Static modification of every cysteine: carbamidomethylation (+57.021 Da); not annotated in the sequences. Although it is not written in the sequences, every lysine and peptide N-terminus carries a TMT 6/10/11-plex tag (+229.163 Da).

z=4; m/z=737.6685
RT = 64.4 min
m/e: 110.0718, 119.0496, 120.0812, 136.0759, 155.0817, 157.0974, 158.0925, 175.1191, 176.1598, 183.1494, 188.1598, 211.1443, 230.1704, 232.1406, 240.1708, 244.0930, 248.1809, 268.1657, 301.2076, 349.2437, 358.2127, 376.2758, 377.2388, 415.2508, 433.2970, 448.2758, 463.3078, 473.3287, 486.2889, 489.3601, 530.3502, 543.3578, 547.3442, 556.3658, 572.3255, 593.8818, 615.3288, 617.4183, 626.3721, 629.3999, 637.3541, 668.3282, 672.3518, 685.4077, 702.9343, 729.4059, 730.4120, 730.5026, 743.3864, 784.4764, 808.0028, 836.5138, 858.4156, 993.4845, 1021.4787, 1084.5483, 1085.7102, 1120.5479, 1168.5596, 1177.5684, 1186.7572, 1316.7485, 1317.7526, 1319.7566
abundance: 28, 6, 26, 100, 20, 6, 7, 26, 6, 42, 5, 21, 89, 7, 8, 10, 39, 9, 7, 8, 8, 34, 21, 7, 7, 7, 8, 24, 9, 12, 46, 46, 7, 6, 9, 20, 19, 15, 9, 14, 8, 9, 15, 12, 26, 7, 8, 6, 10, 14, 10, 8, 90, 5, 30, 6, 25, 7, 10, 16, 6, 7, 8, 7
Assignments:
mz,ion
376.2758,y1+ +K
433.2970,y2+ +G
530.3502,y3+ +P
1085.7102,y6+ +PTK
543.3578,y6++
1186.7572,y7+ +T
593.8818,y7++
629.3999,y8++ +A
702.9343,y9++ +F
808.0028,y11++ +PI
836.5138,y12++ +G
301.2076,b1+ +A
415.2508,b2+ +N
486.2889,b3+ +A
615.3288,b4+ +E
672.3518,b5+ +G
743.3864,b6+ +A
858.4156,b7+ +D
1021.4787,b8+ +Y
1120.5479,b9+ +V
1177.5684,b10+ +G
993.4845,a8+
155.0817,GP internal
157.0974,VG internal
183.1494,PI-CO internal
211.1443,PI internal
244.0930,GAD internal
268.1657,GPI internal
358.2127,PIF internal
556.3658,PTK internal
120.0812,imm(F)
136.0759,imm(Y)
230.1704,tag ion
Leading candidate: ANAEGADYVGVGPIFATPTKPGK 99%
Calculated mass: 2946.6423 Da; Explained intensity: 69%; Bonds covered: 19 of 22; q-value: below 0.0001; Observed mass: 2946.645 Da

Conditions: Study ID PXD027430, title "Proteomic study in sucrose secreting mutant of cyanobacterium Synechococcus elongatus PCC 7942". This one is from Synechococcus elongatus PCC 7942 = FACHB-805. Protein pellets digested with trypsin in ammonium bicarbonate/trifluoroethanol after TCEP/iodoacetamide; C18 StageTip cleanup; TMT labelling, pooled, SepPak cleanup; nanoLC C18 125 min gradient; Q Exactive HF-X, top-10 HCD. Recorded for this sample: strain: PCC 7942. Proteins were subjected to digestion with trypsin.